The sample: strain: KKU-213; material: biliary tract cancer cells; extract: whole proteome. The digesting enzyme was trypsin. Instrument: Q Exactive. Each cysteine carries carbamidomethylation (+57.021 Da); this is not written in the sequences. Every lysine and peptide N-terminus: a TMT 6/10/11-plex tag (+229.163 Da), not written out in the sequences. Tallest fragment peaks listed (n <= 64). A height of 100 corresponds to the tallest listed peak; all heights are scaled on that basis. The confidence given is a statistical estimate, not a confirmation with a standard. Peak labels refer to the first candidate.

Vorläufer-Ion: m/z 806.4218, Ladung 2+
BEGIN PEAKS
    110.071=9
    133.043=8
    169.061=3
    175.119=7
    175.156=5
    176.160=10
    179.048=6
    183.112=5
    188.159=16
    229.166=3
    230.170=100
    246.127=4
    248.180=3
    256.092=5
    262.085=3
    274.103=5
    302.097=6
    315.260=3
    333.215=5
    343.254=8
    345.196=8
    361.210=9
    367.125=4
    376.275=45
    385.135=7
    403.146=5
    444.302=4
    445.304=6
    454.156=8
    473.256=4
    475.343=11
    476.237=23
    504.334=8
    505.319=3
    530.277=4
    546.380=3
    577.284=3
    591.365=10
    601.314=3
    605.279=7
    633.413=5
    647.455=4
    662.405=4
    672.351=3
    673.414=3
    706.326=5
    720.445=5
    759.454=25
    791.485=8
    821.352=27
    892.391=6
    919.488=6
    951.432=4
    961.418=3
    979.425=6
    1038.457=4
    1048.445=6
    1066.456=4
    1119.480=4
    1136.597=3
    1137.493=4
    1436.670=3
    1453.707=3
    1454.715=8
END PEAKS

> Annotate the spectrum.
376.275 y1; 475.343 y2; 546.380 y3; 633.413 y4; 720.445 y5; 791.485 y6; 1136.597 y9; 361.210 b1; 476.237 b2; 605.279 b3; 706.326 b4; 821.352 b5; 892.391 b6; 979.425 b7; 1066.456 b8; 1137.493 b9; 961.418 b7-H2O; 1048.445 b8-H2O; 1119.480 b9-H2O; 333.215 a1; 577.284 a3; 951.432 a7; 1038.457 a8; 256.092 int DAS-H2O; 274.103 int DAS; 230.170 intact tag

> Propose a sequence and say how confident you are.
MDETDASSAVK
Est. probability: 0.99
Competing matches: none

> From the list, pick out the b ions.
b1, b2, b3, b4, b5, b6, b7, b8 and b9.

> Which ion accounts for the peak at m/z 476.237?
The signal at m/z 476.237 is annotated b2: the first 2 residues (MD), charge 1+.

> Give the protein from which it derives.
TAR DNA-binding protein 43 (TARDBP, Q13148), residues 85 to 95.

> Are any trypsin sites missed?
Zero missed sites.